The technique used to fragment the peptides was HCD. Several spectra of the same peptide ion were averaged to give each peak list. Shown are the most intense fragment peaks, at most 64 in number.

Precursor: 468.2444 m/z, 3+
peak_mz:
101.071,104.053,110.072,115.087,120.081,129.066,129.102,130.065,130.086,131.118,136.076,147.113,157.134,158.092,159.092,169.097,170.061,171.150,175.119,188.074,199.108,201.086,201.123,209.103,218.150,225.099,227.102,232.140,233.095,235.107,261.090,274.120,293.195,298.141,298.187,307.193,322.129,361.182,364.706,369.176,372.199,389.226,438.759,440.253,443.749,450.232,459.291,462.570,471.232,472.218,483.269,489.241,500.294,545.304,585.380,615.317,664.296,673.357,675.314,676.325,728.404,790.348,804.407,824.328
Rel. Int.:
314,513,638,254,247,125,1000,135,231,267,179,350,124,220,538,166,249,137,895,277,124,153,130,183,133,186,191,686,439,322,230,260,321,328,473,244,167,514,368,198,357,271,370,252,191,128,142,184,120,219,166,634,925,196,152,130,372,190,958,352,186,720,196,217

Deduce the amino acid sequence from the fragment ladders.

The precursor m/z of 468.2444 at charge 3+ translates to a neutral mass of 1401.711 Da.

y series, C-terminal end first, starting from the mass of water plus a proton (19.018):
y1 175.119: +156.101 = R
y2 232.140: +57.021 = G
y3 361.182: +129.042 = E
y4 489.241: +128.059 = Q
y5 675.314: +186.073 = W
y6 790.348: +115.034 = D
Gap between the last y ion and the whole peptide (MH+): 612.37 = an unresolved gap

The b ions, taken from the N-terminus, build up from a proton (1.007):
b(n) 372.199: +371.192 = an unresolved gap
b(n) 500.294: +128.095 = K
b(n) 728.404: +228.110 = a gap (could be D + L/I, or E + V, or M + P, in either order)

From b 500.294, y 790.348 and the neutral mass: 113.08 = L/I

The steps fix [gap 371.192]KLDWQEGR, where a mass stands for residues that they leave open. L is written for L/I.

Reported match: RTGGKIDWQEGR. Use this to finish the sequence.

Gap 371.192 -> RTGG (371.192)
The whole peptide comes to 1401.711 Da, against 1401.711 measured.

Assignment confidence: almost certain, 99%
Marked peaks: y1 (175.119) | y2 (232.140) | y3 (361.182) | y4 (489.241) | y5 (675.314) | y6 (790.348) | b3++ (158.092) | b4 (372.199) | b5 (500.294) | b6++ (307.193) | b7 (728.404) | b7++ (364.706) | y4-H2O (471.232) | y4-NH3 (472.218) | b5-NH3 (483.269) | b6-H2O++ (298.187) | precursor-NH3+++ (462.570) | imm Q (101.071) | imm W (159.092) | y5 M+1 (676.325)